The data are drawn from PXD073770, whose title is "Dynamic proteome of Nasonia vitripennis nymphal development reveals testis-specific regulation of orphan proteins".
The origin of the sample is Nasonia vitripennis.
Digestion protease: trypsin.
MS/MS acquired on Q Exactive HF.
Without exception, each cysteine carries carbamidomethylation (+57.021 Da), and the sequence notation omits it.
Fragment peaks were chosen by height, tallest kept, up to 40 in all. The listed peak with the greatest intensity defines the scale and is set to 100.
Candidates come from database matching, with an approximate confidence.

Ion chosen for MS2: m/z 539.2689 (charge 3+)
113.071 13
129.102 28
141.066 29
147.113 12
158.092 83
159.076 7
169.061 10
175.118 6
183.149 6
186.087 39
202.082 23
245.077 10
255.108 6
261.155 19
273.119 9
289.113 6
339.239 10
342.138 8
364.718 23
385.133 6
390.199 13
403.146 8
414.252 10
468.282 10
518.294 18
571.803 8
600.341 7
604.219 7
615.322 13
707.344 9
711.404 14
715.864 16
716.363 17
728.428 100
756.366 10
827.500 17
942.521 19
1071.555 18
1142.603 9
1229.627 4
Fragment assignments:
129.102	y1-H2O
141.066	internal AS-H2O
147.113	y1
158.092	a2
159.076	internal AS
169.061	b2-NH3
186.087	b2
202.082	internal SN
245.077	internal ED
255.108	b3-H2O
261.155	y2
273.119	b3
289.113	internal SNS
339.239	internal PIK
364.718	y6²⁺
390.199	y3
403.146	internal SAED
414.252	y7²⁺
468.282	internal PIKE
518.294	y4
571.803	y10²⁺
615.322	y11²⁺
707.344	y13-NH3²⁺
711.404	y6-NH3
715.864	y13²⁺
716.363	y13²⁺ 13C
728.428	y6
827.500	y7
942.521	y8
1142.603	y10
1229.627	y11
Peptide: NASNSAEDVPIKENK
Match probability: 0.99
Modified residues: none
Elemental formula: C66H110N20O27
Precursor error: -0.0 ppm
Measured neutral mass: 1614.785 Da
Order not shown by the fragments: N1-A2, A6-E7, P10-I11